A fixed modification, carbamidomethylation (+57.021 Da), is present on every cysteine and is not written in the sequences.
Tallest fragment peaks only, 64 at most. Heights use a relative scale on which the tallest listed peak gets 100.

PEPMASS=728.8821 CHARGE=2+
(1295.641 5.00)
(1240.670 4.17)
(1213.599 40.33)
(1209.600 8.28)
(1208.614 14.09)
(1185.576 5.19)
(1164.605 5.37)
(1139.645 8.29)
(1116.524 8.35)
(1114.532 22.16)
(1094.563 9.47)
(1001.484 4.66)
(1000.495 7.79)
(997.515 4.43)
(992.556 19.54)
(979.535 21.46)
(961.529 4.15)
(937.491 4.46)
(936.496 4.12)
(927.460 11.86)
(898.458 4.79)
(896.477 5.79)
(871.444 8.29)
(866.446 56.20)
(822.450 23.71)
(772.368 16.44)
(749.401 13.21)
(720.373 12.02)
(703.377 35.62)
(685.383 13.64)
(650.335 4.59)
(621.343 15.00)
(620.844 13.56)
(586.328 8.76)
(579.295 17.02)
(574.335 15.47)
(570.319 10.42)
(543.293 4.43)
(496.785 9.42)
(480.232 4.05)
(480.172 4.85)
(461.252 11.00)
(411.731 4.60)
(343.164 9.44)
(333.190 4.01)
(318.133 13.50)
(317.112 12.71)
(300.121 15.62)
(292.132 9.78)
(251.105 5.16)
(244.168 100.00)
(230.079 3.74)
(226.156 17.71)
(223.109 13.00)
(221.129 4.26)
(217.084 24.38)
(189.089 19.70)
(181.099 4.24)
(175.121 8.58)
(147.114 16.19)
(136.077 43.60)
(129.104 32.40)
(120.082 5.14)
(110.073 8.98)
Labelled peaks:
147.114: y1
244.168: y2
586.328: y5
822.450: y7
411.731: y7^2
992.556: y9
496.785: y9^2
1139.645: y10
570.319: y10^2
1240.670: y11
620.844: y11^2
217.084: b2
318.133: b3
772.368: b7
871.444: b8
1000.495: b9
1114.532: b10
1213.599: b11
129.104: y1-H2O
226.156: y2-H2O
300.121: b3-H2O
189.089: a2
720.373: precursor-NH3^2
343.164: VEN internal
110.073: immonium H
120.082: immonium F
621.343: y11^2 M+1
Assignment: SETFGLHVENVPK
Chance of being right: 0.99
Mods: none
Molecular formula: C65H101N17O21
Precursor error: +9.5 ppm
Bond coverage: 10 of 12
Protein: PHD finger protein 20-like protein 1 (PHF20L1, A8MW92)
Position in protein: 237-249
Taxon: Homo sapiens
Order not fixed by the main ion series: S1-E2, G5-L6

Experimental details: organism=Homo sapiens. Peptide fragmentation: HCD.